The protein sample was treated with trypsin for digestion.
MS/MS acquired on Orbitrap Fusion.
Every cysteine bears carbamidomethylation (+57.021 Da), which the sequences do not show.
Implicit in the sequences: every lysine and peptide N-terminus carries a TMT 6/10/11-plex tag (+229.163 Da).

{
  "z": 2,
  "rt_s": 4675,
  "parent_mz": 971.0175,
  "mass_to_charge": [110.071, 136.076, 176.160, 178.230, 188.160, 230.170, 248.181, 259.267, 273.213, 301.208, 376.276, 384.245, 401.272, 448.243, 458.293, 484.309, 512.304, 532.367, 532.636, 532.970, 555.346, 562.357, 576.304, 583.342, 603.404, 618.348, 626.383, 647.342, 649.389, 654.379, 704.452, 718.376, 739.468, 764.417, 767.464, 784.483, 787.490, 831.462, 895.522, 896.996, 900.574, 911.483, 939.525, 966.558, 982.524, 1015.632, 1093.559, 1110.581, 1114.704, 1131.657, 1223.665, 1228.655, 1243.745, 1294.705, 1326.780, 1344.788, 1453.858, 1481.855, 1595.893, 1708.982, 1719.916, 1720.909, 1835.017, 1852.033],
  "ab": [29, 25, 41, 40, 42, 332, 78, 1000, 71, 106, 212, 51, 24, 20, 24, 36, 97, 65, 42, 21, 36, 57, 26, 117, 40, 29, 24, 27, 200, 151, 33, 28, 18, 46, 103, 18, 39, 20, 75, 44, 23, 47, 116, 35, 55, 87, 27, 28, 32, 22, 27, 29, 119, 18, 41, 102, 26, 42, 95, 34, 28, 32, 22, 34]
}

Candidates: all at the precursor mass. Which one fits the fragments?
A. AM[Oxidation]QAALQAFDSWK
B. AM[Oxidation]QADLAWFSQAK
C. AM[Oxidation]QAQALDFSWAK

Option A.

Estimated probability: 99%
Fragment annotation: 230.17 [tag ion], 273.21 [a1], 301.21 [b1], 376.28 [y1], 384.25 [b2-CH4SO], 448.24 [b2], 512.30 [b3-CH4SO], 562.36 [y2], 576.30 [b3], 583.34 [b4-CH4SO], 647.34 [b4], 649.39 [y3], 654.38 [b5-CH4SO], 718.38 [b5], 764.42 [y4], 767.46 [b6-CH4SO], 831.46 [b6], 895.52 [b7-CH4SO], 911.48 [y5], 966.56 [b8-CH4SO], 982.52 [y6], 1093.56 [y7-NH3], 1110.58 [y7], 1223.67 [y8], 1228.66 [b10-CH4SO], 1294.71 [y9]